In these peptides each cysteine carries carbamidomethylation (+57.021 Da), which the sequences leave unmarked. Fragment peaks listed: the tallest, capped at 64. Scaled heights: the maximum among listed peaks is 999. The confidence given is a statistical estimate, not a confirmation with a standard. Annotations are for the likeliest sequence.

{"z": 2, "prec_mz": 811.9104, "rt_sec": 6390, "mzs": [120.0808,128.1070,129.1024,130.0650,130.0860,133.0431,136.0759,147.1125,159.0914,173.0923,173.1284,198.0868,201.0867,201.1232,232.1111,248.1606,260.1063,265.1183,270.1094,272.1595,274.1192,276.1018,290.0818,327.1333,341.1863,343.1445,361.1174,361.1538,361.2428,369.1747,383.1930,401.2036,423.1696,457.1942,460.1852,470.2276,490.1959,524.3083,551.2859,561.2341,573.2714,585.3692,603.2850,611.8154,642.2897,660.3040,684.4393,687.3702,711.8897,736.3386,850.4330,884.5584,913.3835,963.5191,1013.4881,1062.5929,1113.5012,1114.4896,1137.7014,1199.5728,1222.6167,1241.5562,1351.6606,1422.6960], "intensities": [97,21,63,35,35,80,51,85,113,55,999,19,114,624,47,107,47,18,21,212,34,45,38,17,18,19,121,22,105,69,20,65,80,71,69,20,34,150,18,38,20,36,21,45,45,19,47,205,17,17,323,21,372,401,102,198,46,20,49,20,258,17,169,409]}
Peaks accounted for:
* 147.1125 = y1
* 248.1606 = y2
* 361.2428 = y3
* 524.3083 = y4
* 687.3702 = y5
* 850.4330 = y6
* 963.5191 = y7
* 1062.5929 = y8
* 1222.6167 = y9
* 611.8154 = y9 2+
* 1351.6606 = y10
* 1422.6960 = y11
* 201.1232 = b2
* 272.1595 = b3
* 401.2036 = b4
* 561.2341 = b5
* 660.3040 = b6
* 129.1024 = y1-H2O
* 130.0860 = y1-NH3
* 383.1930 = b4-H2O
* 642.2897 = b6-H2O
* 173.1284 = a2
* 173.0923 = int(AE-CO)
* 201.0867 = int(AE)
* 232.1111 = int(CV-CO)
* 260.1063 = int(CV)
* 290.0818 = int(EC)
* 327.1333 = int(YY)
* 361.1174 = int(AEC)
* 460.1852 = int(VAEC)
* 490.1959 = int(YYY)
* 603.2850 = int(LYYY)
* 133.0431 = Imm-C(cam)
* 136.0759 = Imm-Y
Putative IDs: {"TVAECVLYYYLTK": 0.99}
Mods: only the fixed ones
Share of listed intensity explained: 78%
Bonds covered: 11 of 12
Source protein: Nuclear receptor corepressor 2 (NCOR2, Q9Y618)
Residues: 462-474
Protein's organism: Homo sapiens
Measured neutral mass: 1621.806 Da
Order not fixed by the main ion series: T1-V2

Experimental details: Organism(s): Homo sapiens. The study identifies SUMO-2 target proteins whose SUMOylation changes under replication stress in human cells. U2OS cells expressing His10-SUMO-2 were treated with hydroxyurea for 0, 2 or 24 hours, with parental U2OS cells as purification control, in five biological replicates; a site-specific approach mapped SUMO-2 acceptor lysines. Sample details: strain: U2OS; treatment: hydroxyurea; time: 2 h; extract: His10-SUMO-2 conjugate purification (denaturing). The peptides come from proteins digested with trypsin. Fragmentation mode: HCD.